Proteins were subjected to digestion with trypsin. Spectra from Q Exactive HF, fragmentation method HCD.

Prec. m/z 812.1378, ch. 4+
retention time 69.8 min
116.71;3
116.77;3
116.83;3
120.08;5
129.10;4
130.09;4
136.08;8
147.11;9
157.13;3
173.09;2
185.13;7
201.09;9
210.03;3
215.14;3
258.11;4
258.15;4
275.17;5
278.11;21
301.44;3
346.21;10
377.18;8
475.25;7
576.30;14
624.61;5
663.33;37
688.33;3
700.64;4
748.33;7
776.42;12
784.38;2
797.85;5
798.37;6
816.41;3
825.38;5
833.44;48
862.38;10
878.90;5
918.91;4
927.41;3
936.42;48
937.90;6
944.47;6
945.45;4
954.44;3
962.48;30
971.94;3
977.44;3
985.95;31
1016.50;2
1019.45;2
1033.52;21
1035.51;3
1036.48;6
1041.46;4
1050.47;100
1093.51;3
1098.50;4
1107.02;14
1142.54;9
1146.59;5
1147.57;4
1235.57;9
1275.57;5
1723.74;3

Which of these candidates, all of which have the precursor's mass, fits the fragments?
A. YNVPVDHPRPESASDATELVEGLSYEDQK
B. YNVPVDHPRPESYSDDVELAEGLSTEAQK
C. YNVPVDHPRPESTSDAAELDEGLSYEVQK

B, peptide YNVPVDHPRPESYSDDVELAEGLSTEAQK.

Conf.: confident, 99%
Annotation:
m/z 147.11: y1
m/z 275.17: y2
m/z 346.21: y3
m/z 475.25: y4
m/z 576.30: y5
m/z 663.33: y6
m/z 776.42: y7
m/z 833.44: y8
m/z 962.48: y9
m/z 1033.52: y10
m/z 278.11: b2
m/z 377.18: b3
m/z 688.33: b6
m/z 825.38: b7
m/z 878.90: b15(2+)
m/z 936.42: b16(2+)
m/z 624.61: b16(3+)
m/z 985.95: b17(2+)
m/z 1050.47: b18(2+)
m/z 700.64: b18(3+)
m/z 1107.02: b19(2+)
m/z 1142.54: b20(2+)
m/z 1235.57: b22(2+)
m/z 129.10: y1-18
m/z 130.09: y1-17
m/z 258.15: y2-17
m/z 816.41: y8-17
m/z 944.47: y9-18
m/z 945.45: y9-17
m/z 1016.50: y10-17
m/z 927.41: b16-18(2+)
m/z 977.44: b17-17(2+)
m/z 1041.46: b18-18(2+)
m/z 1098.50: b19-17(2+)
m/z 157.13: internal LA-28
m/z 173.09: internal AE-28
m/z 185.13: internal LA
m/z 201.09: internal AE
m/z 258.11: internal AEG
m/z 136.08: Imm-Y